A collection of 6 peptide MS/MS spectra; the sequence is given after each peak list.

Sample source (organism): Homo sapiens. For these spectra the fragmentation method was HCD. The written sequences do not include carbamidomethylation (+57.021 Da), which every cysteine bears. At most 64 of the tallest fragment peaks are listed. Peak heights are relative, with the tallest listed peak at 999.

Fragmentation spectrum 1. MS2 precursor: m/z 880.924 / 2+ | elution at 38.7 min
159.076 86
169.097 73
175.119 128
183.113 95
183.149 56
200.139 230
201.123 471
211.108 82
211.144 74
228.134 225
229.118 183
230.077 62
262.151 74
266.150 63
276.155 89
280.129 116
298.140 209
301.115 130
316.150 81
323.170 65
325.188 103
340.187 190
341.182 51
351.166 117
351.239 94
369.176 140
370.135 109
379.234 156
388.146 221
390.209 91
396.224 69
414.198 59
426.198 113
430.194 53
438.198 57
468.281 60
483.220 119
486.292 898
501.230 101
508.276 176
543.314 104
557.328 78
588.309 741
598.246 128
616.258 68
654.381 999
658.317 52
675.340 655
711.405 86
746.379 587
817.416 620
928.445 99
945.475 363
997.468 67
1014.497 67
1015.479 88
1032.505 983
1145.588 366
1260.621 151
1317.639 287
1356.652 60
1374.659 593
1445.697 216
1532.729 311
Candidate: EVSAGGDLSQAASPTGASR
Conf.: almost certain, 99%
Mods: none
Formula: C70H117N23O30
Protein: Synemin (SYNM, O15061)
Species: Homo sapiens
Stretches of unproven order: E1-V2, P14-T15, G16-A17
Fragment matches:
- 175.12: y(1)
- 262.15: y(2)
- 390.21: y(4)
- 588.31: y(6)
- 675.34: y(7)
- 746.38: y(8)
- 817.42: y(9)
- 945.48: y(10)
- 1032.51: y(11)
- 1145.59: y(12)
- 1260.62: y(13)
- 1317.64: y(14)
- 1374.66: y(15)
- 1445.70: y(16)
- 1532.73: y(17)
- 229.12: b(2)
- 316.15: b(3)
- 501.23: b(6)
- 616.26: b(7)
- 658.32: y(7)-NH3
- 928.45: y(10)-NH3
- 1014.50: y(11)-H2O
- 1356.65: y(15)-H2O
- 211.11: b(2)-H2O
- 298.14: b(3)-H2O
- 369.18: b(4)-H2O
- 426.20: b(5)-H2O
- 483.22: b(6)-H2O
- 598.25: b(7)-H2O
- 201.12: a(2)
- 159.08: int. SA
- 230.08: int. GGD
- 301.12: int. AGGD
- 414.20: int. PTGAS

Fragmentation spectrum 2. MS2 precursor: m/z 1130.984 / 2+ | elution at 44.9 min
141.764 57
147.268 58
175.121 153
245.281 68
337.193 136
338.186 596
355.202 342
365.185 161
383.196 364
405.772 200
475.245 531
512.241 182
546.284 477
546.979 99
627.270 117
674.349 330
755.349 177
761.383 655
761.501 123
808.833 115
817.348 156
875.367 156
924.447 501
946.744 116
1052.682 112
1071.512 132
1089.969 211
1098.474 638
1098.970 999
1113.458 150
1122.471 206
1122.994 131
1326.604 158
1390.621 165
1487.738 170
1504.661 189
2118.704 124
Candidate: QASLEDENGDMFYSQAHYR
Conf.: highly likely, 90%
Mods: none
Formula: C96H137N27O35S
Protein: Bile acid-CoA:amino acid N-acyltransferase (BAAT, Q14032)
Species: Homo sapiens
Stretches of unproven order: Q1-M11
Fragment matches:
- 175.12: y(1)
- 338.19: y(2)
- 475.25: y(3)
- 546.28: y(4)
- 674.35: y(5)
- 761.38: y(6)
- 924.45: y(7)
- 1071.51: y(8)
- 383.20: b(4)-NH3
- 512.24: b(5)-NH3
- 627.27: b(6)-NH3
- 1122.47: precursor-NH3²⁺

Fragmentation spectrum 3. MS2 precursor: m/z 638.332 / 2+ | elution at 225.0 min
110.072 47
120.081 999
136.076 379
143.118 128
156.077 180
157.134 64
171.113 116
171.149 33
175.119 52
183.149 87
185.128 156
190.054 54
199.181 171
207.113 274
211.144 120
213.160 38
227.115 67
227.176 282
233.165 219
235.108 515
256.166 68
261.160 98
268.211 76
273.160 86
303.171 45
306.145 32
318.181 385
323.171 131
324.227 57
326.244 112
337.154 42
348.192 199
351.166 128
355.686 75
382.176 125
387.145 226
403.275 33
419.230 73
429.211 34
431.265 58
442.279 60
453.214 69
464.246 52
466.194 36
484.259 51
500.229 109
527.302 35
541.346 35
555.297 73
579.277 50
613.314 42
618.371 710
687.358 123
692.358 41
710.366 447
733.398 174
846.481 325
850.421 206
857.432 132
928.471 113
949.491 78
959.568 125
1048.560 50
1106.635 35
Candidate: YAIAFPLICAH
Conf.: almost certain, 99%
Mods: only the fixed ones
Formula: C61H90N14O14S
Protein: Nck-associated protein 1-like (NCKAP1L, P55160)
Species: Homo sapiens
Stretches of unproven order: Y1-A2
Fragment matches:
- 156.08: y(1)
- 227.12: y(2)
- 387.15: y(3)
- 500.23: y(4)
- 613.31: y(5)
- 710.37: y(6)
- 355.69: y(6)²⁺
- 857.43: y(7)
- 928.47: y(8)
- 235.11: b(2)
- 348.19: b(3)
- 419.23: b(4)
- 207.11: a(2)
- 157.13: int. AI-CO
- 183.15: int. PL-CO
- 185.13: int. AI
- 199.18: int. LI-CO
- 211.14: int. PL
- 227.18: int. LI
- 256.17: int. AIA
- 324.23: int. PLI
- 484.26: int. PLIC
- 555.30: int. PLICA
- 110.07: immonium H
- 120.08: immonium F
- 136.08: immonium Y

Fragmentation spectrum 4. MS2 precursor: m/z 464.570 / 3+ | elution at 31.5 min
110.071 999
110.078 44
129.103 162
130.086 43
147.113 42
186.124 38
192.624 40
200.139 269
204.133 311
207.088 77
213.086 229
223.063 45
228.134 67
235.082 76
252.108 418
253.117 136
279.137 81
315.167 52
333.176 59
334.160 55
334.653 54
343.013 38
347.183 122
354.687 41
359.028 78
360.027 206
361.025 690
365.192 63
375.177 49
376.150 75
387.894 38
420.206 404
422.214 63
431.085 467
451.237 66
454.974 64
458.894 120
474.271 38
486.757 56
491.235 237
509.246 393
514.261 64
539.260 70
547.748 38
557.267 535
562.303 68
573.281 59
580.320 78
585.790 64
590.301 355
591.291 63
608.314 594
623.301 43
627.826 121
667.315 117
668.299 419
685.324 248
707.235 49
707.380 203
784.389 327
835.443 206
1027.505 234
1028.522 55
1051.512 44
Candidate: HNIGSVVQHSEGK
Conf.: almost certain, 99%
Mods: none
Formula: C58H94N20O20
Protein: 26S proteasome non-ATPase regulatory subunit 9 (PSMD9, O00233)
Species: Homo sapiens
Stretches of unproven order: none
Fragment matches:
- 147.11: y(1)
- 204.13: y(2)
- 333.18: y(3)
- 420.21: y(4)
- 557.27: y(5)
- 279.14: y(5)²⁺
- 685.32: y(6)
- 784.39: y(7)
- 1027.51: y(10)
- 514.26: y(10)²⁺
- 627.83: y(12)²⁺
- 252.11: b(2)
- 365.19: b(3)
- 422.21: b(4)
- 509.25: b(5)
- 608.31: b(6)
- 707.38: b(7)
- 835.44: b(8)
- 486.76: b(9)²⁺
- 623.30: b(12)²⁺
- 129.10: y(1)-H2O
- 130.09: y(1)-NH3
- 186.12: y(2)-H2O
- 315.17: y(3)-H2O
- 539.26: y(5)-H2O
- 667.32: y(6)-H2O
- 668.30: y(6)-NH3
- 334.16: y(6)-H2O²⁺
- 334.65: y(6)-NH3²⁺
- 235.08: b(2)-NH3
- 347.18: b(3)-H2O
- 491.24: b(5)-H2O
- 590.30: b(6)-H2O
- 591.29: b(6)-NH3
- 585.79: b(11)-H2O²⁺
- 580.32: a(6)
- 458.89: precursor-NH3³⁺
- 200.14: int. NI-CO
- 228.13: int. NI
- 110.07: immonium H

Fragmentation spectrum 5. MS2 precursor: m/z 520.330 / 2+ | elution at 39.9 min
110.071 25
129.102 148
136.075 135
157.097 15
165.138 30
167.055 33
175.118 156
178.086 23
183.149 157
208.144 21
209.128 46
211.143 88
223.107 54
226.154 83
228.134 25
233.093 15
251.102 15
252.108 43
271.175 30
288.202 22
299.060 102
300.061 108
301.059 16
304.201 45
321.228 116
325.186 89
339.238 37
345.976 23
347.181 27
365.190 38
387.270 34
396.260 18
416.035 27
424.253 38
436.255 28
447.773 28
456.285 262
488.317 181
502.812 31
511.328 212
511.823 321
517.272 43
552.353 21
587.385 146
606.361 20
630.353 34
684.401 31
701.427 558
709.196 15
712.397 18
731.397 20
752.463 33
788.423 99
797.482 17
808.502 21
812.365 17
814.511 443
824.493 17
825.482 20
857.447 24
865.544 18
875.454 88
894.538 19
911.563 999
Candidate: KPLNVTVIR
Conf.: highly likely, 90%
Mods: none
Formula: C47H86N14O12
Protein: 26S proteasome non-ATPase regulatory subunit 9 (PSMD9, O00233)
Species: Homo sapiens
Stretches of unproven order: none
Fragment matches:
- 175.12: y(1)
- 288.20: y(2)
- 387.27: y(3)
- 488.32: y(4)
- 587.39: y(5)
- 701.43: y(6)
- 814.51: y(7)
- 911.56: y(8)
- 456.29: y(8)²⁺
- 226.15: b(2)
- 339.24: b(3)
- 552.35: b(5)
- 752.46: b(7)
- 865.54: b(8)
- 271.18: y(2)-NH3
- 684.40: y(6)-NH3
- 797.48: y(7)-NH3
- 894.54: y(8)-NH3
- 447.77: y(8)-NH3²⁺
- 208.14: b(2)-H2O
- 209.13: b(2)-NH3
- 321.23: b(3)-H2O
- 436.26: b(4)-NH3
- 511.33: precursor-H2O²⁺
- 511.82: precursor-NH3²⁺
- 183.15: int. PL-CO
- 211.14: int. PL
- 228.13: int. LN
- 325.19: int. PLN
- 424.25: int. PLNV

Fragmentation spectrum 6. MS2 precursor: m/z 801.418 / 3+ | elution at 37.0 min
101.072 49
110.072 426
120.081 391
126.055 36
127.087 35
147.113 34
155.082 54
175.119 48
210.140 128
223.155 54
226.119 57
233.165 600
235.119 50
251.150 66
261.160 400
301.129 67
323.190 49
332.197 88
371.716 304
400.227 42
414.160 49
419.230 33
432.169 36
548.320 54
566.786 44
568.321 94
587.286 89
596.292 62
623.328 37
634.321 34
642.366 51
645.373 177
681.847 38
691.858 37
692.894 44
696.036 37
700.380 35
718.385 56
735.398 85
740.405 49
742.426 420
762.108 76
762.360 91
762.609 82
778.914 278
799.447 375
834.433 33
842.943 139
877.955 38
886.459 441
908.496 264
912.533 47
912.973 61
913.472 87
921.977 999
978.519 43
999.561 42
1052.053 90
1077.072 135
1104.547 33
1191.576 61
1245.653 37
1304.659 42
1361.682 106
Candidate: (+42.01)-TRFLASQSADRGASLGPPPYLR
Conf.: highly likely, 90%
Mods: acetylation on the N-terminus
Formula: C106H168N32O32
Protein: Autism susceptibility gene 2 protein (AUTS2, Q8WXX7)
Species: Homo sapiens
Stretches of unproven order: T1-R2, A9-D10, R11-A13, P19-L21
Fragment matches:
- 175.12: y(1)
- 548.32: y(4)
- 645.37: y(5)
- 323.19: y(5)²⁺
- 742.43: y(6)
- 371.72: y(6)²⁺
- 799.45: y(7)
- 400.23: y(7)²⁺
- 912.53: y(8)
- 999.56: y(9)
- 642.37: y(12)²⁺
- 735.40: y(14)²⁺
- 778.91: y(15)²⁺
- 842.94: y(16)²⁺
- 886.46: y(17)²⁺
- 921.98: y(18)²⁺
- 978.52: y(19)²⁺
- 1052.05: y(20)²⁺
- 718.39: b(6)
- 834.43: y(16)-NH3²⁺
- 912.97: y(18)-H2O²⁺
- 913.47: y(18)-NH3²⁺
- 700.38: b(6)-H2O
- 127.09: int. GP-CO
- 155.08: int. GP
- 233.17: int. FL-CO
- 261.16: int. FL
- 332.20: int. FLA
- 419.23: int. FLAS
- 101.07: immonium Q
- 120.08: immonium F